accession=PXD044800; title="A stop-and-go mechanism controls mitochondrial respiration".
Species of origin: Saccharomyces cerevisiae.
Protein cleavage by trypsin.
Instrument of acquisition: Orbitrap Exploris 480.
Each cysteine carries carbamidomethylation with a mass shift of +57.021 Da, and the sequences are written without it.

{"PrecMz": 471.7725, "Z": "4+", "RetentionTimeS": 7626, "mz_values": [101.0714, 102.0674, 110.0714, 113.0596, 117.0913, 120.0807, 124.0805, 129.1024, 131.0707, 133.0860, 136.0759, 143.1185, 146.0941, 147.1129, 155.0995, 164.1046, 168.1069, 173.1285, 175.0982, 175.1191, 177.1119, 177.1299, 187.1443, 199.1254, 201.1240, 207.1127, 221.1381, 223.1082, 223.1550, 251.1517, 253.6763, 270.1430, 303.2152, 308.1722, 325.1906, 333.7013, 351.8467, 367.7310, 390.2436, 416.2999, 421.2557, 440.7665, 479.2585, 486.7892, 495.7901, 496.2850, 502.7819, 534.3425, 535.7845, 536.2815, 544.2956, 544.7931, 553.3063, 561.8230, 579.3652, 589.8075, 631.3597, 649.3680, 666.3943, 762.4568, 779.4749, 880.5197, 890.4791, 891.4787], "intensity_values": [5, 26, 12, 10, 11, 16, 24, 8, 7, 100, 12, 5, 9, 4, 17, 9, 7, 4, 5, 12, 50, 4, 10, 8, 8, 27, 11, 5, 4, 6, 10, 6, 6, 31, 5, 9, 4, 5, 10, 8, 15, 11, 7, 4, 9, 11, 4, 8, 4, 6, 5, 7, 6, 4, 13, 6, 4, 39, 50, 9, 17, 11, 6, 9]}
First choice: GIHIIDLNQTLSYLKR
Estimated confidence: 0.99
Alternatives: none
Molecular formula: C85H142N24O24
Backbone bonds with an ion: 12 of 15
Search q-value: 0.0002
From protein: Small ribosomal subunit protein uS2m (MRP4, P32902)
Residues: 216-231
Organism: Saccharomyces cerevisiae
Neutral mass: 1883.061 Da
Ions assigned: 101.0714 [imm. Q] | 110.0714 [imm. H] | 136.0759 [imm. Y] | 143.1185 [a2] | 173.1285 [internal-LS-CO] | 175.1191 [y1] | 201.1240 [internal-LS] | 223.1550 [internal-IH-CO] | 251.1517 [internal-IH] | 303.2152 [y2] | 308.1722 [b3] | 325.1906 [b6(2+)] | 333.7013 [y5(2+)] | 390.2436 [y6(2+)] | 416.2999 [y3] | 421.2557 [b4] | 440.7665 [y7(2+)] | 495.7901 [y8-H2O(2+)] | 496.2850 [y8-NH3(2+)] | 502.7819 [b9(2+)] | 534.3425 [b5] | 544.2956 [b10-H2O(2+)] | 544.7931 [b10-NH3(2+)] | 553.3063 [b10(2+)] | 561.8230 [y9(2+)] | 579.3652 [y4] | 631.3597 [b6-H2O] | 649.3680 [b6] | 666.3943 [y5] | 762.4568 [b7] | 779.4749 [y6] | 880.5197 [y7]